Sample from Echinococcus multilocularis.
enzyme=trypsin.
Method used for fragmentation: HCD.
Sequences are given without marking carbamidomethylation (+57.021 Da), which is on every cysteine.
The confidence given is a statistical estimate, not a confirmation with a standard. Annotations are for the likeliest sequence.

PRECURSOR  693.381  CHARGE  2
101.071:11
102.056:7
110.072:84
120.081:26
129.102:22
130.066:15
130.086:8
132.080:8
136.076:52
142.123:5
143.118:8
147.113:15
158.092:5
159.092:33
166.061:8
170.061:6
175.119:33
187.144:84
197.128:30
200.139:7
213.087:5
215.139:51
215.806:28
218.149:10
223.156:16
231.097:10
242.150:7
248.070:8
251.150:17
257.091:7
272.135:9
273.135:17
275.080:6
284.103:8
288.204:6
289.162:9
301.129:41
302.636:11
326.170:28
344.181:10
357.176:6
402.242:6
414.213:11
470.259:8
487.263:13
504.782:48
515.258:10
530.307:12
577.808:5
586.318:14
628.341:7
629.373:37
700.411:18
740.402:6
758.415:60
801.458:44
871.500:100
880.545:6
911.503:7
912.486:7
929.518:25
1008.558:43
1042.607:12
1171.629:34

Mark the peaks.
102.056 -> imm(E), 110.072 -> imm(H), 136.076 -> imm(Y), 158.092 -> y1-NH3, 175.119 -> y1, 187.144 -> a2, 197.128 -> b2-H2O, 215.139 -> b2, 223.156 -> internal HL-CO, 251.150 -> internal HL, 272.135 -> y2-NH3, 273.135 -> internal YH-CO, 289.162 -> y2, 301.129 -> internal YH, 357.176 -> internal LEN, 402.242 -> y3, 414.213 -> internal LYH, 470.259 -> internal LENL, 487.263 -> a4, 504.782 -> y8++, 515.258 -> b4, 586.318 -> y9++, 628.341 -> b5, 629.373 -> y5, 740.402 -> y6-H2O, 758.415 -> y6, 871.500 -> y7, 1008.558 -> y8, 1171.629 -> y9

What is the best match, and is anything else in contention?
TLYHLENLINR (confidence 99%)

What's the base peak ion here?
mz=871.500; ion=y7; description=the last 7 residues (LENLINR), charge 1+

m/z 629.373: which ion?
The ion at m/z 629.373 is y5, corresponding to the last 5 residues (NLINR), charge 1+.